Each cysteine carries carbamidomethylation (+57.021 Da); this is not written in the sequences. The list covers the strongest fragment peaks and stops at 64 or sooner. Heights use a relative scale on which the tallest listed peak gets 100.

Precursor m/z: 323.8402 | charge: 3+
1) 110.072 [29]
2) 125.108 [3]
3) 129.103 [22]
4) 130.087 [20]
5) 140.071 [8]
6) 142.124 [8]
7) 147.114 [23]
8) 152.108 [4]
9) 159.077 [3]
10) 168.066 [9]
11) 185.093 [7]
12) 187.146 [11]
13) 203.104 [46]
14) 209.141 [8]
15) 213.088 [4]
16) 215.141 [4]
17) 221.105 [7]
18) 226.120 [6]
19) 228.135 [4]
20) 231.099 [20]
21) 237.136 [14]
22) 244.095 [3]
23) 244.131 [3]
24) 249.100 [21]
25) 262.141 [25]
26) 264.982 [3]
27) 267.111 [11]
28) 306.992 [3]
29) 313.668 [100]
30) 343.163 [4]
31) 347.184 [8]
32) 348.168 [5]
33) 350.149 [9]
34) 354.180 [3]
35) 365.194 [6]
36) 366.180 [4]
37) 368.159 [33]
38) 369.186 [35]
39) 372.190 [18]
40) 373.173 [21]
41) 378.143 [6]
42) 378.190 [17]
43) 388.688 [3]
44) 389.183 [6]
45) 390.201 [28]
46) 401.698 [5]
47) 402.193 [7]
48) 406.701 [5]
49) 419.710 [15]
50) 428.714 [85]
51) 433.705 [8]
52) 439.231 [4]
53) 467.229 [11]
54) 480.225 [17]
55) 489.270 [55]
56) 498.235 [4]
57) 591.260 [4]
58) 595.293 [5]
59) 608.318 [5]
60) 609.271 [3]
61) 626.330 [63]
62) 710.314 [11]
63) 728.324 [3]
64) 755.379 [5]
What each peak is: immonium H at 110.072; y1-H2O at 129.103; y1-NH3 at 130.087; y1 at 147.114; a2 at 187.146; int TE-CO at 203.104; int HV-CO at 209.141; int TE-H2O at 213.088; b2 at 215.141; int VQ at 228.135; int TE at 231.099; int HV at 237.136; int QD at 244.095; y2-H2O at 244.131; int EH-H2O at 249.100; y2 at 262.141; int EH at 267.111; y5(2+) at 313.668; int VQD at 343.163; int EHV-H2O at 348.168; int TEH-H2O at 350.149; int HVQ at 365.194; int EHV at 366.180; int TEH at 368.159; y6-H2O(2+) at 369.186; y3-H2O at 372.190; y3-NH3 at 373.173; y6(2+) at 378.190; y3 at 390.201; y7-H2O(2+) at 419.710; y7(2+) at 428.714; int TEHV at 467.229; int HVQD at 480.225; y4 at 489.270; y5-H2O at 608.318; y5 at 626.330; y6 at 755.379
Match: LTEHVQDK, probability 99%
Modifications: none; Source protein: Glycerol-3-phosphate acyltransferase 4 (GPAT4, Q86UL3); Measured neutral mass: 968.499 Da; Residues whose order the peaks leave open: none

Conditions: This one is from Homo sapiens. Enzyme used for proteolysis: trypsin. Dissociation method: HCD.